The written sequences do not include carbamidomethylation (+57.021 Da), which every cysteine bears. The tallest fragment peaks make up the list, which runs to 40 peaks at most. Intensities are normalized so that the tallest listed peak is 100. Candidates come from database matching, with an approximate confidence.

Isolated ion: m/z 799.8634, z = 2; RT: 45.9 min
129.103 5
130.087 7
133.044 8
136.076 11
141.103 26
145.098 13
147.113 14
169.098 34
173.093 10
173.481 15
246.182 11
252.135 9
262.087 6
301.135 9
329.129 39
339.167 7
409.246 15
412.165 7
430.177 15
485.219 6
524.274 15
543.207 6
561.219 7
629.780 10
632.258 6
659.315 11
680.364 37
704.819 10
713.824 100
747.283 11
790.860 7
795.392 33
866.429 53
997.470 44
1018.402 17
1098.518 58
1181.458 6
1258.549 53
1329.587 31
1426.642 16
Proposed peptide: ATPACTMADGVDYVK, very high
PTMs: only the fixed ones
Elemental formula: C67H107N17O24S2
Calculated mass: 1597.7116 Da
Mass error: +0.4 ppm
Bond coverage: 12 of 14
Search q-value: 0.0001
Labelled peaks: y1-H2O at 129.103 | y1-NH3 at 130.087 | immonium C(cam) at 133.044 | immonium Y at 136.076 | internal PA-CO at 141.103 | a2 at 145.098 | y1 at 147.113 | internal PA at 169.098 | b2 at 173.093 | y2 at 246.182 | b3-H2O at 252.135 | internal CT at 262.087 | internal PAC at 329.129 | y3 at 409.246 | internal TPAC at 430.177 | y4 at 524.274 | internal PACTM at 561.219 | y11++ at 629.780 | internal PACTMA at 632.258 | y6 at 680.364 | y13-H2O++ at 704.819 | y13++ at 713.824 | precursor-H2O++ at 790.860 | y7 at 795.392 | y8 at 866.429 | y9 at 997.470 | y10 at 1098.518 | y11 at 1258.549 | y12 at 1329.587 | y13 at 1426.642

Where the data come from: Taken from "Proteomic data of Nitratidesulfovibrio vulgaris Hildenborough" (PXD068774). Organism(s): Nitratidesulfovibrio vulgaris str. Hildenborough. The sample: strain: Hildenborough DSM 644; material: whole cell pellet; treatment: no sulfamethoxazole; dose: 0 µM; medium: hydrogen, acetate, sulfate; time: day 31, late stationary phase; extract: tryptic digest of crude extract. Digestion of the proteins employed trypsin. Peptides were fragmented with HCD and the spectra were recorded on Orbitrap Fusion.